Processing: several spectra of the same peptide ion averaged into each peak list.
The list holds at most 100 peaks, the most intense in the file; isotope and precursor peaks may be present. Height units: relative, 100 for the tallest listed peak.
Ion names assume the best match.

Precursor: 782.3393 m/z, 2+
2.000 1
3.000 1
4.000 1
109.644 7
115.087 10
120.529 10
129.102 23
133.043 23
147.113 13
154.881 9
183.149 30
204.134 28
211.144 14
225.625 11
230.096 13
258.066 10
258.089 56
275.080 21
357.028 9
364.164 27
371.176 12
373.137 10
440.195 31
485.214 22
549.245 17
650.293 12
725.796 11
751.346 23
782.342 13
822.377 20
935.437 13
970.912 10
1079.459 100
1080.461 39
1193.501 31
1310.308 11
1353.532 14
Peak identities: y1 +K = 147.113, y2 +G = 204.134, y3 +C(cam) = 364.164, y5 +NA = 549.245, y6 +T = 650.293, y7 +T = 751.346, y8 +A = 822.377, y10 +PC(cam) = 1079.459, y11 +N = 1193.501, y12 +C(cam) = 1353.532, y13++ +P = 725.796, b2 +LP = 211.144, b3 +C(cam) = 371.176, b4 +N = 485.214, y1-H2O = 129.102, a2 = 183.149, precursor++ = 782.342, PC(cam)-CO internal = 230.096, PC(cam) internal = 258.089, C(cam)N internal = 275.080, immonium C(cam) = 133.043, y10 M+1 = 1080.461
First choice: LPC(cam)NPC(cam)ATTNAC(cam)GK (prob. 99%)
Calculated mass: 1562.6640 Da; Explained intensity: 80%; Order not shown by the fragments: P5-C6, N10-A11

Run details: Sample from Escherichia coli. The method of fragmentation was HCD.